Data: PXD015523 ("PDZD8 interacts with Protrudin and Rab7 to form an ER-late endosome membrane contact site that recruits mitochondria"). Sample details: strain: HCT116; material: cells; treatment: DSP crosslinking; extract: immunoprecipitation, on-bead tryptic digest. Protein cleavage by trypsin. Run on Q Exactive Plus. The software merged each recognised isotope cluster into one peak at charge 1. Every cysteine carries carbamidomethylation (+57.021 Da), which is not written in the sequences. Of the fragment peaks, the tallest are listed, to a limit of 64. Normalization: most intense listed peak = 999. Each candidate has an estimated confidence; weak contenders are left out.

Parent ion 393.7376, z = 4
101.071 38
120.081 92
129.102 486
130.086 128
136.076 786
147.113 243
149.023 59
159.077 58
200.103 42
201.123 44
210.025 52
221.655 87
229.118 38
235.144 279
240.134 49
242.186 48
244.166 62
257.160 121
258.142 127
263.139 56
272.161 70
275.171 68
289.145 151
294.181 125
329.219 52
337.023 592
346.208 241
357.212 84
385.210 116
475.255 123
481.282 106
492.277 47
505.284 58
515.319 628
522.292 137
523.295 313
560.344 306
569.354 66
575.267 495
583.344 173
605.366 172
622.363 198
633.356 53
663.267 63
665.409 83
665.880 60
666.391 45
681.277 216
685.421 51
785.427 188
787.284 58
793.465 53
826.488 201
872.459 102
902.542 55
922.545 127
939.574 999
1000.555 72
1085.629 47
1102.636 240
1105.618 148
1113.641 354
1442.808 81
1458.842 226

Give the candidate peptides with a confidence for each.
LKDLYIRPNIAQK
Estimated probability: 0.99

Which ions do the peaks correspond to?
y8 at 939.574 | imm. Y at 136.076 | y1-H2O at 129.102 | b9 at 1113.641 | y1 at 147.113 | y3 at 346.208 | y9 at 1102.636 | y12 at 1458.842 | y7 at 826.488 | a5 at 605.366 | y1-NH3 at 130.086 | y8-NH3 at 922.545 | y2-NH3 at 258.142 | y2-H2O at 257.160 | b3 at 357.212 | y2 at 275.171 | y11(2+) at 665.880 | b7 at 902.542 | b5 at 633.356 | a3 at 329.219 | b2 at 242.186 | imm. Q at 101.071

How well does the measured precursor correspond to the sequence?
Error in ppm: +1.1 (calculated m/z 393.7372).

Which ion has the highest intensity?
The ion at m/z 939.574 is y8, corresponding to the last 8 residues (IRPNIAQK), charge 1+.